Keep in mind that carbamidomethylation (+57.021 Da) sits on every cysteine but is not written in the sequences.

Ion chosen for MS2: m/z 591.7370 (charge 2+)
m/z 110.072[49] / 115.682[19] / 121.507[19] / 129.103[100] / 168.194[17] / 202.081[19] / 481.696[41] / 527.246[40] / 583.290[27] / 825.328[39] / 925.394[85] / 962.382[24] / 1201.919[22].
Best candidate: GYHCTQCEK - high
PTMs: only the fixed ones; Theoretical neutral mass: 1181.4594 Da; Mass error: +0.1 ppm; Explained intensity: 50%; Backbone bonds with an ion: 2 of 8; Source protein: Zinc finger and BTB domain-containing protein 11 (ZBTB11, O95625); Location: 765-773; Observed mass: 1181.459 Da; Order taken from the database: G1-Y2, C4-K9
Annotation: 110.072 immonium H; 129.103 y(1)-H2O; 481.696 y(7)^2; 825.328 y(6); 962.382 y(7)

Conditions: The sample was sourced from Homo sapiens. Proteins were digested with trypsin. Spectra were acquired by HCD fragmentation; the instrument was Q Exactive Plus.